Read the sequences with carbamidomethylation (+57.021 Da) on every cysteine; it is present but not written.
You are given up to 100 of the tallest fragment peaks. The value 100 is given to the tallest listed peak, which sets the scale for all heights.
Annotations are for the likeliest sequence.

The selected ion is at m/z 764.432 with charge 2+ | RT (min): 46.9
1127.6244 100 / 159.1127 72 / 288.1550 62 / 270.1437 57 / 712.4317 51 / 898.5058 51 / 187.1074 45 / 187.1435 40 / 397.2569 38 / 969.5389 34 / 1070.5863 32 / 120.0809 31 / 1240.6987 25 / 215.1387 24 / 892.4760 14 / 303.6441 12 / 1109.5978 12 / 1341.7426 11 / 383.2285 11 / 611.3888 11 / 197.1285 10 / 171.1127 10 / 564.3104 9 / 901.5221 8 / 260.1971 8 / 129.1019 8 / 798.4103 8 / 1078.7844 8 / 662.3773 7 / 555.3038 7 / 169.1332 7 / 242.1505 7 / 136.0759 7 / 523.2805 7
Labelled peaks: y2 = 260.1971, y3 = 397.2569, y5 = 611.3888, y6 = 712.4317, y7 = 898.5058, y8 = 969.5389, y9 = 1070.5863, y10 = 1127.6244, y10 2+ = 564.3104, y11 = 1240.6987, y12 = 1341.7426, b2 = 187.1074, b3 = 288.1550, y1-H2O = 129.1019, y10-H2O = 1109.5978, y10-H2O 2+ = 555.3038, y12-H2O 2+ = 662.3773, b3-H2O = 270.1437, b4-H2O = 383.2285, b8-H2O = 798.4103, a2 = 159.1127, int. LG = 171.1127, int. TL-CO = 187.1435, int. TL-H2O = 197.1285, int. TL = 215.1387
Possible peptides:
  SVTLGTAWTTLHLK - 0.99
PTMs: none
Calculated mass: 1526.8457 Da
Protein: Oxidoreductase (RAM_01440, A0A9R0NQI7)
Protein positions: 151-164
Precursor neutral mass: 1526.849 Da
Stretches of unproven order: S1-V2, T10-L11, L13-K14

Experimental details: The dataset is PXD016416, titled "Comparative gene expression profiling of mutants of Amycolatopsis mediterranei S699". The sample derives from Amycolatopsis mediterranei S699. Sample conditions: material: cells. The enzyme used for digestion was trypsin. The instrument used was Q Exactive.